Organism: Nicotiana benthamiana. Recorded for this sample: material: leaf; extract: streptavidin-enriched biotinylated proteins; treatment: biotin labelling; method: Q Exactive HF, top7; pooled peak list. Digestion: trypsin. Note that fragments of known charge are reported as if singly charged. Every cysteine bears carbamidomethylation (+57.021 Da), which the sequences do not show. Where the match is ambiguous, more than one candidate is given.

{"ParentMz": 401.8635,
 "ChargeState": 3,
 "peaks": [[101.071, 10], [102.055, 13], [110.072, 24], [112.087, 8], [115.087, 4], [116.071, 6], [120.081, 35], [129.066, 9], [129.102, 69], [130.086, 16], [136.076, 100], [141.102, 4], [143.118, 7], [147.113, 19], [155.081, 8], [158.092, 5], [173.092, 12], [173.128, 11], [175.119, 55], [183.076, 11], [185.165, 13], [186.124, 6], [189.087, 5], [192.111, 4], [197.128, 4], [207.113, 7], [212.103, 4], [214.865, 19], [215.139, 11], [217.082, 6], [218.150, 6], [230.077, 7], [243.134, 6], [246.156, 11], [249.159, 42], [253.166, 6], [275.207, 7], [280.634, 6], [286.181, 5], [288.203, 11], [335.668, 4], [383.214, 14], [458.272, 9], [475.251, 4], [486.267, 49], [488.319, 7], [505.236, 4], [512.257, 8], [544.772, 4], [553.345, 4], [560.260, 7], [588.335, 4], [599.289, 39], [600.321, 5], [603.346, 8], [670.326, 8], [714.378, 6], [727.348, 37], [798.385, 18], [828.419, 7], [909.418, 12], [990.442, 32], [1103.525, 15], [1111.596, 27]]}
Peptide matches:
#1 YIEAGASEHAR	99%
Modifications: none
Formula: C51H78N16O18
Theoretical neutral mass: 1202.5680 Da
Matched intensity: 47%
Bonds covered: 8 of 10
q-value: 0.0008
Stretches of unproven order: Y1-E3
Fragment assignments:
136.076: immonium Y
175.119: y1+
249.159: a2+
599.289: y5+
727.348: y7+
110.072: immonium H
798.385: y8+
383.214: y3+
102.055: immonium E
909.418: y9-H2O+
215.139: int. IE-CO
246.156: y2+
101.071: int. AG-CO
129.066: int. AG
670.326: y6+
512.257: y4+
112.087: immonium R-NH3
243.134: int. IE
217.082: int. SE
158.092: y1-NH3+
189.087: int. SE-CO
192.111: y3++
335.668: y6++